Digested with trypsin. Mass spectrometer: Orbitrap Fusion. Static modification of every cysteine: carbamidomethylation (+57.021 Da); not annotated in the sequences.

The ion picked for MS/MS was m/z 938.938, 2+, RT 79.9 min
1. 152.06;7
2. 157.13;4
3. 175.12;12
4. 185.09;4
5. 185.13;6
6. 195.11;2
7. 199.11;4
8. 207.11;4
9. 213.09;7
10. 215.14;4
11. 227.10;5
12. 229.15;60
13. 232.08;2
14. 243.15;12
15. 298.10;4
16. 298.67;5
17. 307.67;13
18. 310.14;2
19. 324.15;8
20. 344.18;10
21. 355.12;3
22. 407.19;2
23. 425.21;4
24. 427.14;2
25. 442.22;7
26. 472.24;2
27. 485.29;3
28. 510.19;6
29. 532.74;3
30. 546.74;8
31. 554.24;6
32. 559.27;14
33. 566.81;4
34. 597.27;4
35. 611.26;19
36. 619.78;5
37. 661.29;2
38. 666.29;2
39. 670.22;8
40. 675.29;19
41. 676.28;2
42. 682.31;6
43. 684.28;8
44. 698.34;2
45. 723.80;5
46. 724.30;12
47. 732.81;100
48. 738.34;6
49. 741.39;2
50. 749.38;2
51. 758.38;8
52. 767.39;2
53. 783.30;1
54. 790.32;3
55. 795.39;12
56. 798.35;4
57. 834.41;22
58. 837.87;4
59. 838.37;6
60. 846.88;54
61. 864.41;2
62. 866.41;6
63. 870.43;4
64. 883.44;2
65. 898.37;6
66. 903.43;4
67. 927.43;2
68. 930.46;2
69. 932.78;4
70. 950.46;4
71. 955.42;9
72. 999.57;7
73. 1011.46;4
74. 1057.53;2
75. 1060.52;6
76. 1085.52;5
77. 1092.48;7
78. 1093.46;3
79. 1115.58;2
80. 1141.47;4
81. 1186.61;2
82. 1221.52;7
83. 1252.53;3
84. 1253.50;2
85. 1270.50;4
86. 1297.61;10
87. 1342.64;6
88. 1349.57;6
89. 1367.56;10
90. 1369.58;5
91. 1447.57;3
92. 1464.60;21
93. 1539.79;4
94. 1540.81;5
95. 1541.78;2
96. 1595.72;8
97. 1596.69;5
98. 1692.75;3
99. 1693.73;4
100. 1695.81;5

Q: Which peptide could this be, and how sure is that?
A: LAPPETEQICHEQDPL, probability 0.99

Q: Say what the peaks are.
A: 157.13 is a2; 185.13 is b2; 229.15 is y2; 324.15 is int PPE; 344.18 is y3; 425.21 is int PPET; 427.14 is int CHE; 472.24 is y4; 510.19 is int HEQD; 554.24 is int PPETE; 698.34 is int PETEQI; 738.34 is y6; 798.35 is y13^2; 837.87 is y14-18^2; 838.37 is y14-17^2; 846.88 is y14^2; 898.37 is y7; 1011.46 is y8; 1369.58 is y11; 1595.72 is y13; 1692.75 is y14
Likely co-fragmented peptide: AREAEALESQPDLGLDAYPGDEPGRR (3+, m/z 938.12): 175.12 is y1; 485.29 is y4; 741.39 is b7; 870.43 is b8; 883.44 is y8; 1085.52 is b10; 1297.61 is b12; 1695.81 is b16